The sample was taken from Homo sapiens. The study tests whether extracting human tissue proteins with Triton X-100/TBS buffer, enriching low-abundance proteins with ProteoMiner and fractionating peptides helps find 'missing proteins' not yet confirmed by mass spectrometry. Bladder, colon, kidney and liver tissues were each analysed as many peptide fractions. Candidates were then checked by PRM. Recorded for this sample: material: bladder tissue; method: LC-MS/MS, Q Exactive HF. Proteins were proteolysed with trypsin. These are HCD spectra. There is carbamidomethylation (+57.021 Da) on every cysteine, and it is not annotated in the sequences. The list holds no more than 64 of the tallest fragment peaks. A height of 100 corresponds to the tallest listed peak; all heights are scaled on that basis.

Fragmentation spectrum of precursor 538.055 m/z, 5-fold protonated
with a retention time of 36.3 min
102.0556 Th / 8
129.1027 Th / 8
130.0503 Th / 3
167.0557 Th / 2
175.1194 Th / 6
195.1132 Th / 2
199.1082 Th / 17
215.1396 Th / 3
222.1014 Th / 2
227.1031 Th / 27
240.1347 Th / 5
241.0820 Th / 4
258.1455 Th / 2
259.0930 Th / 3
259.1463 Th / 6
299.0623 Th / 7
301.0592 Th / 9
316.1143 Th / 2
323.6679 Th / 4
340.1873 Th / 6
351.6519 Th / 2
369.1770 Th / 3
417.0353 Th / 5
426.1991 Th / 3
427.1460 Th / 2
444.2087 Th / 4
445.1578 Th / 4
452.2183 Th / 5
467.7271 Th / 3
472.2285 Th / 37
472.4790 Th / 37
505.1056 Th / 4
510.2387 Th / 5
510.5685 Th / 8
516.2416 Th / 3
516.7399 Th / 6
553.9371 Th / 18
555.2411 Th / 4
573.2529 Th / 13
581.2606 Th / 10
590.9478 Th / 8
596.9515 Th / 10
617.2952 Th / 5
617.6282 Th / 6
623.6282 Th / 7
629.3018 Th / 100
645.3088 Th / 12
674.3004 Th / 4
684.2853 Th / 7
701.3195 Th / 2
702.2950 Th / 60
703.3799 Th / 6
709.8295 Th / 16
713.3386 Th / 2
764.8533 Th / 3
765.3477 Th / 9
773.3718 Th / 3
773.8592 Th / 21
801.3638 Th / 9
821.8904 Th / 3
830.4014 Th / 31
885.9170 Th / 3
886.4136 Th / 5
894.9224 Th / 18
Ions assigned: {"Imm-E": 102.06, "y1": 175.12, "internal PE-CO": 199.11, "internal PE": 227.10, "b2-H2O": 240.13, "internal EE-H2O": 241.08, "b2": 258.15, "internal EE": 259.09, "y4^2": 259.15, "internal EGE": 316.11, "y5^2": 323.67, "internal PEI": 340.19, "b6^2": 351.65, "b4-H2O": 426.20, "b4": 444.21, "internal EGEE": 445.16, "y7^2": 452.22, "y12^3": 516.24, "y8^2": 516.74, "y13^3": 553.94, "b5-H2O": 555.24, "b5": 573.25, "y9^2": 581.26, "y14^3": 596.95, "y15^3": 629.30, "y10^2": 645.31, "a6": 674.30, "b6-H2O": 684.29, "y11-NH3^2": 701.32, "b6": 702.30, "y11^2": 709.83, "y12-H2O^2": 764.85, "y12-NH3^2": 765.35, "a7": 773.37, "y12^2": 773.86, "b7": 801.36, "y13-NH3^2": 821.89, "y13^2": 830.40, "y14-H2O^2": 885.92, "y14-H2O^2 iso1": 886.41, "y14^2": 894.92}
Best match: KEGEEEVPEIQEKEEQEEGRER
How sure: high
From protein: Mitotic deacetylase-associated SANT domain protein (MIDEAS, Q6PJG2); Location: 940-961